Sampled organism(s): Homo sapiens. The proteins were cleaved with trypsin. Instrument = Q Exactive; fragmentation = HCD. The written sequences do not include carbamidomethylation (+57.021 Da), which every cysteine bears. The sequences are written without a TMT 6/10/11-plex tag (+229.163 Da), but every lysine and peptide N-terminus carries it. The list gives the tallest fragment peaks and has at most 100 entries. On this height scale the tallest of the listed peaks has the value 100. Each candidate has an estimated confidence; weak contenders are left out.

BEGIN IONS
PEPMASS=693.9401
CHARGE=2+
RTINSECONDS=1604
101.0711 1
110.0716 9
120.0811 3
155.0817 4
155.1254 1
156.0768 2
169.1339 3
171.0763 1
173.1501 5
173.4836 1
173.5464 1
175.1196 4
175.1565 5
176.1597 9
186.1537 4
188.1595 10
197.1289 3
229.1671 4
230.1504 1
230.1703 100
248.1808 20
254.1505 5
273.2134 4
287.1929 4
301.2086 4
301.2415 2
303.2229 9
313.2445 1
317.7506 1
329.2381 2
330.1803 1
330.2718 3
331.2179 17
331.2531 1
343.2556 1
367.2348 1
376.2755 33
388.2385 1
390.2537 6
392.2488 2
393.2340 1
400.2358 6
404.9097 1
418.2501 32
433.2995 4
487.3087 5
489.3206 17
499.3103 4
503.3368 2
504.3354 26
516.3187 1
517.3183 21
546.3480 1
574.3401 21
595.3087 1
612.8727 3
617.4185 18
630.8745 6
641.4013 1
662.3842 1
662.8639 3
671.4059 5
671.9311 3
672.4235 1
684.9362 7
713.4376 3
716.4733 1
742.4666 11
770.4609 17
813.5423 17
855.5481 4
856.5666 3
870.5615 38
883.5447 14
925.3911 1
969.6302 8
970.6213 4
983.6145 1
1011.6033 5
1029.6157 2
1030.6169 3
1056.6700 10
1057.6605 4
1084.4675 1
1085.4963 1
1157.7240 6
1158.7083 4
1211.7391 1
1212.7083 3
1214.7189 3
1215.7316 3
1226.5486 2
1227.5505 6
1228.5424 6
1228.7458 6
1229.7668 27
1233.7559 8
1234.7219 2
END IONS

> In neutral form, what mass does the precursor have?
Take the m/z, subtract 1.00728, multiply what remains by 2, and you get 1385.866 Da.

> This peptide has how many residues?
9 amino acid residues.

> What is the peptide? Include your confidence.
1. TSVGPVIQK, 99%

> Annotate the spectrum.
mz,ion
101.0711,imm Q
155.0817,GP internal
169.1339,PV-CO internal
197.1289,PV internal
230.1703,intact tag
254.1505,VGP internal
303.2229,a1
331.2179,b1
367.2348,GPVI internal
376.2755,y1
390.2537,a2
400.2358,b2-H2O
418.2501,b2
487.3087,y2-NH3
489.3206,a3
499.3103,b3-H2O
504.3354,y2
517.3183,b3
546.3480,a4
574.3401,b4
617.4185,y3
684.9362,parent-H2O^2+
742.4666,a6
770.4609,b6
813.5423,y5
855.5481,a7
870.5615,y6
883.5447,b7
969.6302,y7
983.6145,a8
1011.6033,b8
1056.6700,y8